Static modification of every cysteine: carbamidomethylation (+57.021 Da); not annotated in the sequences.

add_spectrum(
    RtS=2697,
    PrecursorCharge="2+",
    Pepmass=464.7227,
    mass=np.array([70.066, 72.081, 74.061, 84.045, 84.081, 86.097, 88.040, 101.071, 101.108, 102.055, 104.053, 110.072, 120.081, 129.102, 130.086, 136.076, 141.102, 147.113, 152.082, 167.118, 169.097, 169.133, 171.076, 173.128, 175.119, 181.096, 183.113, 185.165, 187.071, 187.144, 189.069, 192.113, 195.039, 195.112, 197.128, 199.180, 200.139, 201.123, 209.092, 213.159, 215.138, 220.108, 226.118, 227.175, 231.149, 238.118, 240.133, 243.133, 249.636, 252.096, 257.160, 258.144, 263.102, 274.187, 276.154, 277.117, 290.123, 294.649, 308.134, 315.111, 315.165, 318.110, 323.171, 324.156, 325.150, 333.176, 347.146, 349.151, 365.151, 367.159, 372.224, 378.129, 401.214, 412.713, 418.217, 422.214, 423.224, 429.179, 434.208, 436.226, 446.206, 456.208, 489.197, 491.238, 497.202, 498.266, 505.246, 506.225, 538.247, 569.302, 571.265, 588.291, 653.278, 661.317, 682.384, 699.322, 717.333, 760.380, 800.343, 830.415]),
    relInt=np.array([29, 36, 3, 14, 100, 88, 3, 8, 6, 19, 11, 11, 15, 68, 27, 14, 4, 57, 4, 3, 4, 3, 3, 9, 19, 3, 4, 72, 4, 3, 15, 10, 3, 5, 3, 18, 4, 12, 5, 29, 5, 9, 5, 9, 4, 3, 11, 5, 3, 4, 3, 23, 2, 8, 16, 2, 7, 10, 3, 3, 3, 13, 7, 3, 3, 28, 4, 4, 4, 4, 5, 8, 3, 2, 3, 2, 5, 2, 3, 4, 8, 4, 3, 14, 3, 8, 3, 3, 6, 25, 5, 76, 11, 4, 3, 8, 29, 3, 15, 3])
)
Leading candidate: KFDDFQ[Deamidated]K
Estimated probability: 0.90
Molecular formula: C43H61N9O14; Theoretical neutral mass: 927.4338 Da; Share of listed intensity explained: 30%; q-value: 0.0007; Source protein: Spectrin alpha chain, non-erythrocytic 1 (Sptan1, P16546); Neutral mass: 927.431 Da; Residues the ladder does not order: none
Ions assigned: 147.113 is y1 +K, 276.154 is y2 +Q[Deamidated], 423.224 is y3 +F, 538.247 is y4 +D, 653.278 is y5 +D, 800.343 is y6 +F, 506.225 is b4, 129.102 is y1-H2O, 130.086 is y1-NH3, 258.144 is y2-H2O, 489.197 is b4-NH3, 101.108 is a1, 456.208 is p-NH3^2, 84.081 is immonium K-NH3, 88.040 is immonium D, 120.081 is immonium F

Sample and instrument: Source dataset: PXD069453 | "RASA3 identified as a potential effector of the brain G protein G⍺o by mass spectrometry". Derived from Mus musculus. The study asks whether activated Gαo directly binds effector proteins in the brain. Gαo complexes were immunopurified from mouse brain lysates pretreated with GDP or GTPγS, with control IgG immunoprecipitations as negative controls, in triplicate, and analysed by LC-MS/MS to find proteins enriched with active Gαo. The protease here was trypsin. The measurements were made on Q Exactive Plus.